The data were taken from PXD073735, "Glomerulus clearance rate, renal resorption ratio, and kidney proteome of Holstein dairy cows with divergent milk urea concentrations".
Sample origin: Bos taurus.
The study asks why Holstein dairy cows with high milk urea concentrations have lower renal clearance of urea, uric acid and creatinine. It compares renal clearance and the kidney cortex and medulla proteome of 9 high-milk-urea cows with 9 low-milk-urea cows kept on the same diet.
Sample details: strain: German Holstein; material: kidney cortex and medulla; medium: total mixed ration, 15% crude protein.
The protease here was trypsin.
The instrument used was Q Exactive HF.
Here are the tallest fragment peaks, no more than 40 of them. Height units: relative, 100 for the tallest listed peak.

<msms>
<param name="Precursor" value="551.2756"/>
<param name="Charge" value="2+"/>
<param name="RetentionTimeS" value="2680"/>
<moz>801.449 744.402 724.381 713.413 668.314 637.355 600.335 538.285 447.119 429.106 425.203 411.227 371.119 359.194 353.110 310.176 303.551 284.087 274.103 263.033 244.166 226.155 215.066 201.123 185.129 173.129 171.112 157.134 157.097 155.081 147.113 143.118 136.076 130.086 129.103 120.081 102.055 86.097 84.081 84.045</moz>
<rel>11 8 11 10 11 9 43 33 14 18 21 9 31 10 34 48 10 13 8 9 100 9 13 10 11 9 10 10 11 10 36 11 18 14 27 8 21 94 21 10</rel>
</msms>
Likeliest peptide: [Formyl]-EGSSIGAIDPK [fairly high]
Modifications: formylation on the N-terminus
Molecular formula: C46H76N12O19
Monoisotopic mass: 1100.5350 Da
Explained intensity: 64%
Cleavages seen: 6 of 10
From protein: Citrate synthase, mitochondrial (CS, Q29RK1)
Position in protein: 223-233
Taxon: Bos taurus
Precursor neutral mass: 1100.537 Da
Order not fixed by the main ion series: E1-G2, G6-I8
Peak assignments: 84.045: imm. E-H2O; 84.081: imm. K-NH3; 86.097: imm. L/I; 102.055: imm. E; 129.103: y1-H2O; 130.086: y1-NH3; 143.118: internal IG-CO; 147.113: y1; 157.134: internal AI-CO; 171.112: internal IG; 173.129: internal SI-CO; 185.129: internal AI; 201.123: internal SI; 215.066: b2; 226.155: y2-H2O; 244.166: y2; 274.103: a3; 284.087: b3-H2O; 359.194: y3; 371.119: b4-H2O; 600.335: y6; 713.413: y7